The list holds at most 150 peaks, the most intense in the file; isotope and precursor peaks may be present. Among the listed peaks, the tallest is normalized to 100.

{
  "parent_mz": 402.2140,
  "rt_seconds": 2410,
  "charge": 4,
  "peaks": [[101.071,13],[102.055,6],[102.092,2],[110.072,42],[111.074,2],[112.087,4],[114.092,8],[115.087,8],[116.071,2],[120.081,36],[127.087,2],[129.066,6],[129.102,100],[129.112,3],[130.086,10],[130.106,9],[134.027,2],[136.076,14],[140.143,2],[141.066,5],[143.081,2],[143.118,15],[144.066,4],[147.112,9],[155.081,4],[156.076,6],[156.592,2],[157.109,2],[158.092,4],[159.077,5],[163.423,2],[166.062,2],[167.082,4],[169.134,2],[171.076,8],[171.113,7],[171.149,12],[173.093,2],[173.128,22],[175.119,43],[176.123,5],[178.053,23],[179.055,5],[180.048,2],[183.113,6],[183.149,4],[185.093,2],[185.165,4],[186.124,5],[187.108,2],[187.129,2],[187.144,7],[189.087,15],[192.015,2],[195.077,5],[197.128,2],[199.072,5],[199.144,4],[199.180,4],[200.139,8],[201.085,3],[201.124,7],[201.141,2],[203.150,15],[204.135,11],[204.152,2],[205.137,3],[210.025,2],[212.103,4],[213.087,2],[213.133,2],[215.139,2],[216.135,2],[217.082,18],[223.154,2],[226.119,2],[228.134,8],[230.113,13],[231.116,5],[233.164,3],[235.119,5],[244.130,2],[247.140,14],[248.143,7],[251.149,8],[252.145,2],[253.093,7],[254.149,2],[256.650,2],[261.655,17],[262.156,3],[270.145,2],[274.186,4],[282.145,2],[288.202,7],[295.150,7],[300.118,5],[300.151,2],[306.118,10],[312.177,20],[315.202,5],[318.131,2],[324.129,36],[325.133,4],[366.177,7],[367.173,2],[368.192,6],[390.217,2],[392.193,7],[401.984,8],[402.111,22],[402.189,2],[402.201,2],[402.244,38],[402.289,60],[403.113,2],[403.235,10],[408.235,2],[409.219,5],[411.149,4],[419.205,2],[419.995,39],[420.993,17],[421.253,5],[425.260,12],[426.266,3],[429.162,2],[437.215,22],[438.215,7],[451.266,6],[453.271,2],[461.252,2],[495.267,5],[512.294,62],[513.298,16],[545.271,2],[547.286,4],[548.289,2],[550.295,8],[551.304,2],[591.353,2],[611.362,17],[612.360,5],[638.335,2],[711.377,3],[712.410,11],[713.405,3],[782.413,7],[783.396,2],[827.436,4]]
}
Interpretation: ADHLIQTDTVSLHR
Probability: 99%
Other possibilities: none
Chemical formula: C68H112N22O23; Calculated monoisotopic mass: 1604.8271 Da; Precursor mass error: -0.1 ppm; Bonds covered: 10 of 13; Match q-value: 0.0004; Observed mass: 1604.827 Da
Assignments: 512.29 [y(4)], 175.12 [y(1)], 110.07 [imm H], 324.13 [b(3)], 437.22 [b(4)], 312.18 [y(2)], 611.36 [y(5)], 513.30 [y(4) 13C], 101.07 [imm Q], 425.26 [y(3)], 712.41 [y(6)], 306.12 [b(3)-H2O], 550.30 [b(5)], 366.18 [internal DHL], 295.15 [y(2)-NH3], 438.22 [b(4) 13C], 409.22 [a(4)], 612.36 [y(5) 13C], 300.12 [internal TDT-H2O], 159.08 [a(2)], 495.27 [y(4)-NH3], 176.12 [y(1) 13C], 112.09 [imm R-NH3], 827.44 [y(7)], 158.09 [y(1)-NH3], 325.13 [b(3) 13C], 129.11 [imm R], 426.27 [y(3) 13C], 419.21 [b(4)-H2O], 256.65 [y(4)(2+)], 318.13 [internal TDT], 551.30 [b(5) 13C], 408.24 [y(3)-NH3], 156.59 [y(2)(2+)], 111.07 [imm H 13C], 157.11 [y(1)-H2O], 213.13 [y(3)(2+)]

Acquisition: The material is from Sus scrofa domesticus. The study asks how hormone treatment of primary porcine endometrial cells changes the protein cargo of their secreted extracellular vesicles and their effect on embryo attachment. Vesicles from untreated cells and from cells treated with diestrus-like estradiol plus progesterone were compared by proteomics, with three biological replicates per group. Conditions of this sample: strain: primary endometrial cells; material: extracellular vesicles from cell culture medium; medium: DMEM without fetal bovine serum. Digestion: trypsin. MS instrument: Q Exactive.